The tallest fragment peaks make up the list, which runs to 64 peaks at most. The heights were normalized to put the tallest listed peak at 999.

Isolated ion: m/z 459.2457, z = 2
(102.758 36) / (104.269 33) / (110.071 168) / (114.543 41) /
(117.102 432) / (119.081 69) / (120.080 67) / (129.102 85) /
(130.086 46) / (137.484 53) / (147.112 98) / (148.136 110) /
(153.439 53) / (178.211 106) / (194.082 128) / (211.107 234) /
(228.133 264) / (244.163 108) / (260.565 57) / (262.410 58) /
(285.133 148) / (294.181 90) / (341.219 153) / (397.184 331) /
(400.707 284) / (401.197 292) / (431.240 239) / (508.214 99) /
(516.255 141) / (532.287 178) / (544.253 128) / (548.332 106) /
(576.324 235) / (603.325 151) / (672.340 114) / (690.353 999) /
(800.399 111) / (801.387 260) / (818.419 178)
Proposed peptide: VQSATHFK
Conf.: firm, 99%
PTMs: none
Formula: C41H64N12O12
Order not fixed by the main ion series: none
Annotated peaks: y1 147.112, y2 294.181, y3 431.240, y4 532.287, y5 603.325, y6 690.353, y7 818.419, b2 228.133, y1-H2O 129.102, y1-NH3 130.086, y6-H2O 672.340, y7-H2O 800.399, y7-NH3 801.387, y7-H2O^2 400.707, y7-NH3^2 401.197, b2-NH3 211.107, int(HF) 285.133, int(SATH) 397.184, immonium H 110.071, immonium F 120.080

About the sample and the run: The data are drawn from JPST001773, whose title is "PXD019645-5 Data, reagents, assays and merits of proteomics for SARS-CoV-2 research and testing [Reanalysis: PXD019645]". The sample was digested using trypsin. MS used: Orbitrap Fusion Lumos.